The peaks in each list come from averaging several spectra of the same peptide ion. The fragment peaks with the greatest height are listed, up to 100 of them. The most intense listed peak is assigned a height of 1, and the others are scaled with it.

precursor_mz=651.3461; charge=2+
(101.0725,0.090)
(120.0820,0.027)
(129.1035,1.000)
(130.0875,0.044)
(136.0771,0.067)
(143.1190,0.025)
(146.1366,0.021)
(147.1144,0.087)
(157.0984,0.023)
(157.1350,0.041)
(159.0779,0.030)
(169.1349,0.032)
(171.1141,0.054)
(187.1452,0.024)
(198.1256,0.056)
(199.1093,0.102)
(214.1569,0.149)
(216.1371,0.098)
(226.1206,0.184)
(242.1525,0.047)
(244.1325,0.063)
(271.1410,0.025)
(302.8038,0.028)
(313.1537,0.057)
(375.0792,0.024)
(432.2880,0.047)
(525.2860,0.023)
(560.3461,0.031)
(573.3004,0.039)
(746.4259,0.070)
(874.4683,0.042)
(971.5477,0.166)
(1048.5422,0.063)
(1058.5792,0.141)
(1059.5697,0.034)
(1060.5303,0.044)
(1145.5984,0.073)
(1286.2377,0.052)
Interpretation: [Carbamidomethyl]-VSSPQWQATLK
ID confidence: 99%
Alternatives: nothing close
Formula: C58H92N16O18
Theoretical neutral mass: 1300.6776 Da
Protein: Malate:quinone oxidoreductase (mqo, P33940)
Position in protein: 478-488
Protein's organism: Escherichia coli
Order not shown by the fragments: A8-L10
Peak annotations: 129.1035 a1; 226.1206 b2-H2O; 971.5477 y8; 1058.5792 y9; 216.1371 a2; 101.0725 immonium Q; 147.1144 y1; 1145.5984 y10; 746.4259 y6; 244.1325 b2; 313.1537 b3-H2O; 432.2880 y4; 130.0875 y1-NH3; 874.4683 y7; 573.3004 y10++; 1059.5697 y9 M+1; 560.3461 y5; 157.0984 b1

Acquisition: The analysed material came from Escherichia coli. These are HCD spectra.